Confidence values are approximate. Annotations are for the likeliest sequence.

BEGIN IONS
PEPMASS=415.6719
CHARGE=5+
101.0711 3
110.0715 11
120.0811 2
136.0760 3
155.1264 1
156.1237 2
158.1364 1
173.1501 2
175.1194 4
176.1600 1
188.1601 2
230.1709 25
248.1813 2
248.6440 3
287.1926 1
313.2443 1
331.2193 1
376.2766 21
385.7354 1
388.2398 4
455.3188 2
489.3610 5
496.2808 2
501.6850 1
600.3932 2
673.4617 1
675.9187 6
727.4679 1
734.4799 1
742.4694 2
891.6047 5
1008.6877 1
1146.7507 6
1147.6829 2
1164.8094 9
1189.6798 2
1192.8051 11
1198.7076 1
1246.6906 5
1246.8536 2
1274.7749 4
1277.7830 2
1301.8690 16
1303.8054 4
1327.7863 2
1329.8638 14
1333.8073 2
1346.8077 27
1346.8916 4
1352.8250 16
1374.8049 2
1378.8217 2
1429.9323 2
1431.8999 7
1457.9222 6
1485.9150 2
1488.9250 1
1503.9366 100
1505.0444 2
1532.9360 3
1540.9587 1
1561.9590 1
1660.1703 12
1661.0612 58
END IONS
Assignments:
101.0711	immonium Q
110.0715	immonium H
120.0811	immonium F
230.1709	whole tag
331.2193	b1
376.2766	y1
489.3610	y2
600.3932	y3-NH3
727.4679	y4-H2O
1164.8094	a4
1192.8051	b4
1301.8690	a5
1329.8638	b5
1429.9323	a6
1457.9222	b6
Proposed peptide: (tmt)-TFK(tmt)K(tmt)HQQLK(tmt), high
Intensity explained: 29% | Backbone bonds with an ion: 6 of 8 | From protein: Transcription factor IIIA (GTF3A, Q92664) | Residues: 142-150 | Protein's organism: Homo sapiens | Neutral mass: 2073.323 Da | Residues the ladder does not order: F2-K4

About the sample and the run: The sample comes from Homo sapiens. Sample conditions: strain: iPSC line with NKX2-1 GFP and SFTPC tdTomato reporters; material: iPSC-derived alveolar epithelial type 2 cells; genotype: doxycycline-inducible KRAS G12D in AAVS1; extract: whole proteome; tmt mix: doxycycline vs vehicle. The peptides come from proteins digested with trypsin. Recorded on Q Exactive HF-X. Multiply charged fragments may be listed at their singly charged m/z, since the data were charge-deconvoluted.